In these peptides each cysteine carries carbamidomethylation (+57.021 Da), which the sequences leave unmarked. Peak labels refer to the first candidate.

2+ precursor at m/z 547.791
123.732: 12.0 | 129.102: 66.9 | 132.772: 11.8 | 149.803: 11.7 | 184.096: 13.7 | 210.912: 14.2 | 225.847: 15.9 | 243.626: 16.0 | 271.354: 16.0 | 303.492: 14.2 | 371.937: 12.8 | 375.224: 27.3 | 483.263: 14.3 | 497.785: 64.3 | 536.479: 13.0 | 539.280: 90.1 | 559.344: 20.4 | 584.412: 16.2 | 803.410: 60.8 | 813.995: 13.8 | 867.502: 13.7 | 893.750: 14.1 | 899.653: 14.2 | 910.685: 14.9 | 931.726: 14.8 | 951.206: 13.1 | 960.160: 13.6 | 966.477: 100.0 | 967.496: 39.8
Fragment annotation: y2 (375.224); y4 (559.344); y6 (803.410); y7 (966.477); y1-H2O (129.102); parent-NH3 2+ (539.280)
What it could be:
1) KYDEALK[+100.0160]K: medium, 75%
2) KYDEALKK[+100.0160]: very low, 20%

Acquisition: Sampled organism(s): Saccharomyces cerevisiae. Recorded for this sample: material: mitochondria (mitoplasts); genotype: wild type; extract: anti-succinyllysine enrichment. Digestion was done with trypsin. Instrument used: LTQ Orbitrap Elite. Fragmentation used: HCD.